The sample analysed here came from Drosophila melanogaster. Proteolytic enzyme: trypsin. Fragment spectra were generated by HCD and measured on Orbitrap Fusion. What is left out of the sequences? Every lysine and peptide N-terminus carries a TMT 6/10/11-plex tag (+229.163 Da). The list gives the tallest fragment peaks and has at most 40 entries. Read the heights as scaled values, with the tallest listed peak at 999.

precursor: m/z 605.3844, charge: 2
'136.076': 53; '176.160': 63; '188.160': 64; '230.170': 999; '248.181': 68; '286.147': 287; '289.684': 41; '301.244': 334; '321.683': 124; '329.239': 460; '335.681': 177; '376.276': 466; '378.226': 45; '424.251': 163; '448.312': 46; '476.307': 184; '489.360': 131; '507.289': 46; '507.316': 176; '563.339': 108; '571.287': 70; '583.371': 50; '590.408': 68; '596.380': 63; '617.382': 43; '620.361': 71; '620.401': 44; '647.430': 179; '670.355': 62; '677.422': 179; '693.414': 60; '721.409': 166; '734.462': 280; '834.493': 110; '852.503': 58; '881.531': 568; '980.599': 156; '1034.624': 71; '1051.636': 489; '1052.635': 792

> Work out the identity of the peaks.
y1 at 376.276; y2 at 489.360; y3 at 590.408; y4 at 647.430; y5 at 734.462; y6 at 881.531; b1 at 329.239; b2 at 476.307; b3 at 563.339; b4 at 620.361; b5 at 721.409; b6 at 834.493; a1 at 301.244; a2 at 448.312; a5 at 693.414; prec-H2O 2+ at 596.380; intact tag at 230.170

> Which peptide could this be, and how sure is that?
VFSGTLK
Assignment confidence: high

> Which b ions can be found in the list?
b1, b2, b3, b4, b5 and b6.

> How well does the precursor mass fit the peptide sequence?
The deviation from the calculated m/z of 605.3840 is +0.7 ppm.

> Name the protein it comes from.
Ribosome assembly protein 1 (CG10162, Q9VV61), residues 492 to 498; number of other genes with the same peptide: 1.